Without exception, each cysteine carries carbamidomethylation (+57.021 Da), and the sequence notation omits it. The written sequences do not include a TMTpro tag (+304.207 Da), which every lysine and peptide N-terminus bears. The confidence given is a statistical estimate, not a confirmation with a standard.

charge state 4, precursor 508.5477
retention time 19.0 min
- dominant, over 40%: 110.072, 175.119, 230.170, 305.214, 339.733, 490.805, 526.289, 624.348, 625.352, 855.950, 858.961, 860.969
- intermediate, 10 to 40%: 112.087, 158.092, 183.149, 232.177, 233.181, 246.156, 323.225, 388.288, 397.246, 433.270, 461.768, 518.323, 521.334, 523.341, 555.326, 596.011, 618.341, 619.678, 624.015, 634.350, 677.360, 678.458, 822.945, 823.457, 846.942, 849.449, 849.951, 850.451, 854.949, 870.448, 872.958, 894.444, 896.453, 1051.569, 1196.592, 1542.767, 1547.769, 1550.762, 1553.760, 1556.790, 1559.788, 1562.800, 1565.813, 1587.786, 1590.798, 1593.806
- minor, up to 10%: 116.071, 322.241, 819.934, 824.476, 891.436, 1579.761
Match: QKDEEDKAR
Chance of being right: 99%
Theoretical neutral mass: 2030.1578 Da
Error: +1.9 ppm
Explained intensity: 30%
Protein: AH receptor-interacting protein (AIP, O00170)
Location: 315-323
Precursor neutral mass: 2030.162 Da
Order taken from the database: K2-D3
Ion assignments: 112.087 imm R-NH3, 158.092 y1-NH3, 175.119 y1, 246.156 y2, 305.214 whole tag, 339.733 y3(2+), 397.246 y4(2+), 433.270 b1, 461.768 y5(2+), 490.805 b3(2+), 526.289 y6(2+), 555.326 b4(2+), 596.011 b7(3+), 677.360 b6(2+), 678.458 y3, 1051.569 y6

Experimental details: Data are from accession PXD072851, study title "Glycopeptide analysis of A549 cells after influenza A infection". Host proteins cross-linked to influenza A haemagglutinin were knocked down by siRNA in A549 cells, and the effect on the host proteome and on haemagglutinin glycosylation after infection was measured. Full proteome and glycopeptide-enriched samples were TMT-labelled, pooled and pre-fractionated before LC-MS/MS; these runs are full-proteome fractions of one TMT set. The digesting enzyme was trypsin. Fragmented by HCD.